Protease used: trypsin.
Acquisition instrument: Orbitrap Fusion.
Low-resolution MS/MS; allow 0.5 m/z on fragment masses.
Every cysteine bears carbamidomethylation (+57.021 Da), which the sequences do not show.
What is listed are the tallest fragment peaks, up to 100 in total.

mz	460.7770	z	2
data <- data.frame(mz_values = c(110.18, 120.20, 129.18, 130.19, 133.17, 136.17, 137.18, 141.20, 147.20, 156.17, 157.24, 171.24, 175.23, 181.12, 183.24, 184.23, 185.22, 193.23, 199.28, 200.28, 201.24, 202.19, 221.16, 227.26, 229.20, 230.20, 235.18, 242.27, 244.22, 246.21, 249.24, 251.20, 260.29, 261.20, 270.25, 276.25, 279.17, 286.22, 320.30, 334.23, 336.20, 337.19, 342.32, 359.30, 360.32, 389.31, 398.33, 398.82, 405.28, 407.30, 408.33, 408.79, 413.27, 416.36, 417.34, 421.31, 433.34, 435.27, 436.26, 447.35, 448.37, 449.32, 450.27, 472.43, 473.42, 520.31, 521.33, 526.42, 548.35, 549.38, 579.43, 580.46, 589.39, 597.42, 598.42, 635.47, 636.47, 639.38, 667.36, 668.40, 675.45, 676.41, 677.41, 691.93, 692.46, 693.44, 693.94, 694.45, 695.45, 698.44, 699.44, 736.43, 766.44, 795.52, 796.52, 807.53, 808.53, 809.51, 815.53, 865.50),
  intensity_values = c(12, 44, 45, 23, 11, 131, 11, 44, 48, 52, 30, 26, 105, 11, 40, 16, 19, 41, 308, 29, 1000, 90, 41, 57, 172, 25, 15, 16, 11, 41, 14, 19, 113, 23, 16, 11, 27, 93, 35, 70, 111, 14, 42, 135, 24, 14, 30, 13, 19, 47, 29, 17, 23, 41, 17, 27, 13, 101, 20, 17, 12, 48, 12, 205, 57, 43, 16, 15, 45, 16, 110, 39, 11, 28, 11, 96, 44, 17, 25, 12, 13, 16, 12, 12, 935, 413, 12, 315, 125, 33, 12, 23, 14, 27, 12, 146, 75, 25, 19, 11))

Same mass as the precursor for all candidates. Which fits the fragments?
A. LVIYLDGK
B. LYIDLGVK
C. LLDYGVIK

C
Match counts for b and y ions: 2 for A, 5 for B and 9 for C.

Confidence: secure
Peaks accounted for: y1-H2O at 129.18, immonium Y at 136.17, y1 at 147.20, a2 at 199.28, b2 at 227.26, y2 at 260.29, y3 at 359.30, y3 iso1 at 360.32, y4-H2O at 398.33, y4 at 416.36, y5 at 579.43, y5 iso1 at 580.46, y6 at 694.45, y6 iso1 at 695.45, y7 at 807.53, y7 iso1 at 808.53